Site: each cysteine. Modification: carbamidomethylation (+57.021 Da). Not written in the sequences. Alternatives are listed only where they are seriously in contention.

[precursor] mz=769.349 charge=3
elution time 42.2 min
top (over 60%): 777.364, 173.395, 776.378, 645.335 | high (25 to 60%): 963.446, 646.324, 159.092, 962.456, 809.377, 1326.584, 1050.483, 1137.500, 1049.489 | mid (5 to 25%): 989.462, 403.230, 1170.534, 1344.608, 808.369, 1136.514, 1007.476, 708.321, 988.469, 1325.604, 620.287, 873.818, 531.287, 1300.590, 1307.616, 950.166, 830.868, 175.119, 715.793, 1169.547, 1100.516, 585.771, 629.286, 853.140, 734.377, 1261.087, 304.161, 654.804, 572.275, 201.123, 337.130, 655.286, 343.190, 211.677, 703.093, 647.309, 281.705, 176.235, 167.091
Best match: FQ[Deamidated]FHFTPTYSSWMNQVER (95%)
PTMs: deamidation on Q2 | Explained intensity: 45% | Bonds covered: 12 of 17 | Precursor neutral mass: 2305.025 Da | Residues whose order the peaks leave open: F1-F5, P7-T8
Annotated peaks:
  175.119 y(1)+
  304.161 y(2)+
  403.230 y(3)+
  531.287 y(4)+
  645.335 y(5)+
  776.378 y(6)+
  962.456 y(7)+
  1049.489 y(8)+
  1136.514 y(9)+
  708.321 b(5)+
  809.377 b(6)+
  1007.476 b(8)+
  1170.534 b(9)+
  585.771 b(9)++
  629.286 b(10)++
  1344.608 b(11)+
  989.462 b(8)-H2O+
  620.287 b(10)-H2O++
  1326.584 b(11)-H2O+
  159.092 imm. W

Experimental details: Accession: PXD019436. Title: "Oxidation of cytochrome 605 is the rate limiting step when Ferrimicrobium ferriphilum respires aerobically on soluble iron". The biological source of the sample is Ferrimicrobium acidiphilum DSM 19497. For digestion, trypsin was used. Fragmentation: HCD; instrument: Orbitrap Fusion.